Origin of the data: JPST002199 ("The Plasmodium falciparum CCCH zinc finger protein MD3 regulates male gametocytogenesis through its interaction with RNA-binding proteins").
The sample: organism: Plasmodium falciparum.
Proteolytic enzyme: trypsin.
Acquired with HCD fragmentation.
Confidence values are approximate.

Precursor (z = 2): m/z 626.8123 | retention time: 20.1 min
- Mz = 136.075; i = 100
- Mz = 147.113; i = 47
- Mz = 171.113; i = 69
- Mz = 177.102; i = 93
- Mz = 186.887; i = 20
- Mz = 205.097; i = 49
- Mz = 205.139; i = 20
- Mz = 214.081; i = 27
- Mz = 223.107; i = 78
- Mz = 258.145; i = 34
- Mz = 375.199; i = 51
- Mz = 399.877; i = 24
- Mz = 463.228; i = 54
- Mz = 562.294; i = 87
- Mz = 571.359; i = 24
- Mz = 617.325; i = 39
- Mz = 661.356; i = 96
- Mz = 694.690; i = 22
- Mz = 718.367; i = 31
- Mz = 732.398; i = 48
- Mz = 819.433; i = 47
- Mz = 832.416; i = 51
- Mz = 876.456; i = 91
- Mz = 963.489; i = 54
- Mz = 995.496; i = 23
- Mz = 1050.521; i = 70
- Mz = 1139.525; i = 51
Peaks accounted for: 147.11 is y1, 375.20 is y3, 617.33 is y5, 718.37 is y6, 832.42 is y7, 1139.53 is y10, 171.11 is b2, 258.15 is b3, 136.08 is imm(Y)
Assignment: IGSYNTELNNK (prob. 0.99)
Mods: none
Monoisotopic mass: 1251.6095 Da
Precursor mass error: +0.4 ppm
Intensity explained: 34%
Cleavages seen: 8 of 10
Order not fixed by the main ion series: E7-L8